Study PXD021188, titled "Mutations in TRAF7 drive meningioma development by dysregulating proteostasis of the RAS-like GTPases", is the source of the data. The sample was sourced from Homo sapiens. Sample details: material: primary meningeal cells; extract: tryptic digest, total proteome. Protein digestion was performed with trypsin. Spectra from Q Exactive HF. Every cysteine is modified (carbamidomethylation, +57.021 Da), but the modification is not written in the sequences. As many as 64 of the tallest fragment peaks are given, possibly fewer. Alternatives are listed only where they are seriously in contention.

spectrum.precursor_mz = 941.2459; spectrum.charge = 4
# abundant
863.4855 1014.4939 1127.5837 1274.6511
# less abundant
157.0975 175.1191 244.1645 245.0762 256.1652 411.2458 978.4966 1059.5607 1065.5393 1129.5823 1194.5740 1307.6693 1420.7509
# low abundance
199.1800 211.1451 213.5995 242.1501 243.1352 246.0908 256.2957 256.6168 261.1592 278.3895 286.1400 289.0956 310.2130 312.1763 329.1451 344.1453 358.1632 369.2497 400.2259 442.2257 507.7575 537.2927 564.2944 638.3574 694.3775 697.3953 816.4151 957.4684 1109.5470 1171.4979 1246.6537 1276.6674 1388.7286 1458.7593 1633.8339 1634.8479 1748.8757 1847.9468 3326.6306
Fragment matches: {"y1 +R": 175.1191, "y2 +H": 312.1763, "y3 +V": 411.2458, "y5 +QV": 638.3574, "y7 +PQ": 863.4855, "y8 +D": 978.4966, "y9 +S": 1065.5393, "y10 +E": 1194.5740, "y11 +L": 1307.6693, "y12 +I": 1420.7509, "y15 +GGV": 1633.8339, "y16 +D": 1748.8757, "y17 +V": 1847.9468, "b6": 697.3953, "b8 +ME": 957.4684, "b9 +G": 1014.4939, "b9++": 507.7575, "b10 +L": 1127.5837, "b10++": 564.2944, "b11 +F": 1274.6511, "b12++ +L": 694.3775, "b13 +A": 1458.7593, "a11": 1246.6537, "internal-GV": 157.0975, "internal-DE": 245.0762, "internal-NM": 246.0908, "internal-LF": 261.1592, "internal-AVD": 286.1400, "internal-VDGG": 329.1451, "internal-VDE": 344.1453, "y15 M+1": 1634.8479}
Candidate peptides:
* RALLENMEGLFLAVDEIVDGGVILESDPQQVVHR (prob. 99%)
Elemental formula: C165H269N45O53S
Error: +2.3 ppm
Explained intensity: 75%
Cleavages seen: 20 of 33
Measured neutral mass: 3760.954 Da
Order taken from the database: R1-N6, M7-E8, V14-I17, G20-V22, P28-Q29, Q30-V31